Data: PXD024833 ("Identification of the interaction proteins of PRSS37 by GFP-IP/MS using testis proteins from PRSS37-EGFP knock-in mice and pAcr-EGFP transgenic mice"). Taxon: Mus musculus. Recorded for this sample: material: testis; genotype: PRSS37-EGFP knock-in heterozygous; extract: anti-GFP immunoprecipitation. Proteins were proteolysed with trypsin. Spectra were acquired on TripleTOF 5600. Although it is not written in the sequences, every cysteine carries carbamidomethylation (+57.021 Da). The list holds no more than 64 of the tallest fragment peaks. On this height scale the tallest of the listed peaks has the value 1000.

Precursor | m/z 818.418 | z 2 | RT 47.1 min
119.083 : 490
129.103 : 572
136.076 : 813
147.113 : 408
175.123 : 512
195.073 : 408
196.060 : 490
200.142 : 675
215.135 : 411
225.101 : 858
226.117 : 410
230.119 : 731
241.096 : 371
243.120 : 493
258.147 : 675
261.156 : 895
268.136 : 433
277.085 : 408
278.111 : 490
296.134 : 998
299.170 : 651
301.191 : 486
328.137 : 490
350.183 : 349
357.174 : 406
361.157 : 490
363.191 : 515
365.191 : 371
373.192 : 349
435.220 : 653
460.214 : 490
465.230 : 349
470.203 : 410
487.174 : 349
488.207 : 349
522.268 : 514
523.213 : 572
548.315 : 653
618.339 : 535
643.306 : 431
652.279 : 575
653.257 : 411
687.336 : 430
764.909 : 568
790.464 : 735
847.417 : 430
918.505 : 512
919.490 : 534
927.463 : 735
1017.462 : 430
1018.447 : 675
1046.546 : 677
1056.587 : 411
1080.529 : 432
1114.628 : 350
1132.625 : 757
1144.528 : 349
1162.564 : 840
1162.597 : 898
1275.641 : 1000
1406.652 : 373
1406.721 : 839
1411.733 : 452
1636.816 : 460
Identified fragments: 296.134 is b3 | 225.101 is b2 | 258.147 is y2-H2O | 129.103 is y1-H2O | 523.213 is y4 | 363.191 is y3 | 1411.733 is y12 | 268.136 is a3 | 1080.529 is y9 | 147.113 is y1
Call: SHAIFTITIECSEK
Reliability: 90%
Formula: C71H114N18O24S
Calculated monoisotopic mass: 1634.7974 Da
Matched intensity: 17%
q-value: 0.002
Species: Mus musculus
Observed mass: 1634.821 Da
Order not fixed by the main ion series: S1-H2, I4-F5, T6-E10, S12-E13